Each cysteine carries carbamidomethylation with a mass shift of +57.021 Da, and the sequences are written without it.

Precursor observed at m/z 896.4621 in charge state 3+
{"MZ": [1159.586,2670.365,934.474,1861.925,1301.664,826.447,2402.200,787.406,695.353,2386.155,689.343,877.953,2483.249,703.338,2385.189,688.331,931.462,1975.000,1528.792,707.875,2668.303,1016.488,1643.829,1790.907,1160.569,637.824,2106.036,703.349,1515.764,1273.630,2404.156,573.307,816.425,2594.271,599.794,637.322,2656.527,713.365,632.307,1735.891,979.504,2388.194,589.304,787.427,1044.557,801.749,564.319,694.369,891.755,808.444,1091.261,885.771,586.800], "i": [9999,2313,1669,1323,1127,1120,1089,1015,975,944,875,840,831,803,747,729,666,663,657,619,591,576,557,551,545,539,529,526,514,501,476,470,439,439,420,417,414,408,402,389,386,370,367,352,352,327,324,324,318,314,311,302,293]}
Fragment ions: 573.307 is y(5), 688.331 is y(6), 787.406 is y(7), 934.474 is y(8), 1159.586 is y(11), 1273.630 is y(12), 637.322 is y(12)++, 1515.764 is y(14), 1643.829 is y(15), 1790.907 is y(16), 1861.925 is y(17), 931.462 is y(17)++, 1975.000 is y(18), 2106.036 is y(19), 2402.200 is y(22), 713.365 is b(7), 826.447 is b(8), 1044.557 is b(10), 1301.664 is b(12), 1528.792 is b(14), 979.504 is y(18)-NH3++, 2385.189 is y(22)-NH3, 2483.249 is y(23)-H2O, 564.319 is b(6)-H2O, 695.353 is b(7)-H2O, 808.444 is b(8)-H2O, 1735.891 is b(17)-H2O, 637.824 is y(12)++ isotope
Match: VSVPQAMLAFQELNPGAFVDGNINR
Confidence: firm
Modifications: none; Molecular formula: C119H187N33O36S; Intensity explained: 67%; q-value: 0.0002; Measured neutral mass: 2686.364 Da; Stretches of unproven order: V1-V3, P4-A6, P15-A17, G21-R25

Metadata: The protease here was trypsin. Analysis was carried out on timsTOF HT.